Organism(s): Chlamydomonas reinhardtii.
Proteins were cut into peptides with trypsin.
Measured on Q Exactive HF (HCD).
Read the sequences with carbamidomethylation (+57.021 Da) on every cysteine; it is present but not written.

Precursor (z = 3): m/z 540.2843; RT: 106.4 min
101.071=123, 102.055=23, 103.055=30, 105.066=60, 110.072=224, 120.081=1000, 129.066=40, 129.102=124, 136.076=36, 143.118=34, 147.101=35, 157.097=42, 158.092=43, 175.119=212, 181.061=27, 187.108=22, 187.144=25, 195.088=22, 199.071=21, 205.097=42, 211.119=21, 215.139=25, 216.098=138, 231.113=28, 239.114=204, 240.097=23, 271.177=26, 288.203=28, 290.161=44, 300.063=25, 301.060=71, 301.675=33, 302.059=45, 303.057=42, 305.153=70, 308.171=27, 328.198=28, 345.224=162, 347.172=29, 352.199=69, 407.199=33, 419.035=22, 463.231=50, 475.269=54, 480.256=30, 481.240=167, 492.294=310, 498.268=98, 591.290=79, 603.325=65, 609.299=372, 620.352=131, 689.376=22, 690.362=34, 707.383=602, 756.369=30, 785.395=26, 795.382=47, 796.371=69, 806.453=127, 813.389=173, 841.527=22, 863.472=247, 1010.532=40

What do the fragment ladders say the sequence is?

Neutral mass 1617.831 Da (precursor m/z 540.2843, 3+).

y series, reading in from the C-terminus, initial value water plus a proton (19.018):
y1 175.119: +156.101 = R
y2 288.203: +113.084 = L/I
y3 345.224: +57.021 = G
y4 492.294: +147.070 = F
y5 620.352: +128.058 = Q
y6 707.383: +87.031 = S
y7 806.453: +99.070 = V
y8 863.472: +57.019 = G
Last y ion to MH+: 755.37 = a gap (residues unknown)

The b series is read from the N-terminus and starts from a proton (1.007):
b2 239.114: +238.107 = possibly H + T (order not shown)
b3 352.199: +113.085 = L/I
b4 481.240: +129.041 = E
b5 609.299: +128.059 = Q
b6 756.369: +147.070 = F
b7 813.389: +57.020 = G

Partial sequence: <gap 238.107>LEQFGVSQFGLR. Read L as L or I.

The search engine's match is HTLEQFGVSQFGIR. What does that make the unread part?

HT weighs 238.107, for the gap of 238.107.
Total: 1617.826 Da calculated, 1617.831 Da from the precursor.

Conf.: 0.99
Peak assignments: imm(Q) = 101.071 | imm(E) = 102.055 | imm(H) = 110.072 | imm(F) = 120.081 | internal GV-CO = 129.102 | internal GV = 157.097 | y1-NH3 = 158.092 | y1 = 175.119 | internal VS = 187.108 | internal TL-CO = 187.144 | internal FG = 205.097 | a2 = 211.119 | internal TL = 215.139 | internal SQ = 216.098 | b2 = 239.114 | y2-NH3 = 271.177 | y2 = 288.203 | b5^2 = 305.153 | y3-NH3 = 328.198 | y3 = 345.224 | b3 = 352.199 | b7^2 = 407.199 | b4-H2O = 463.231 | y4-NH3 = 475.269 | b4 = 481.240 | y4 = 492.294 | b5-H2O = 591.290 | y5-NH3 = 603.325 | b5 = 609.299 | y5 = 620.352 | y6-H2O = 689.376 | y6-NH3 = 690.362 | y6 = 707.383 | b6 = 756.369 | a7 = 785.395 | b7-H2O = 795.382 | y7 = 806.453 | b7 = 813.389 | y8 = 863.472